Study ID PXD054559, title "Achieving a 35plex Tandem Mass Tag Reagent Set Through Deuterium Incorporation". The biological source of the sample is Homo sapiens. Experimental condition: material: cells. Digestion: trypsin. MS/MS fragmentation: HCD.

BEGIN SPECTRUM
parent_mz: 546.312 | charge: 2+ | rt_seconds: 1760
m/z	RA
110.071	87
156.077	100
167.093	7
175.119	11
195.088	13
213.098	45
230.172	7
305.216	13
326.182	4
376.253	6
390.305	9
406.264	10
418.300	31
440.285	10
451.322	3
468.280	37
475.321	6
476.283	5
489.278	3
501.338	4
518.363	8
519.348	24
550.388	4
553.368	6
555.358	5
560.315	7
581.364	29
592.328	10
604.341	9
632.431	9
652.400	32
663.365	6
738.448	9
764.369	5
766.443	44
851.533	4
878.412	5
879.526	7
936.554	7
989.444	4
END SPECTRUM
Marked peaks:
156.08: y(1)
110.07: imm(H)
213.10: y(2)
766.44: b(4)
468.28: b(1)
652.40: b(3)
581.36: b(2)
305.22: intact tag
195.09: y(2)-H2O
440.29: a(1)
738.45: a(4)
879.53: b(5)
936.55: b(6)
553.37: a(2)
326.18: y(3)
851.53: a(5)
Peptide: (tmtpro)-YIANLGH (0.99)
PTMs: a TMTpro tag on the N-terminus
Share of listed intensity explained: 69%
Species: Homo sapiens
Cleavage: one end was not made by the enzyme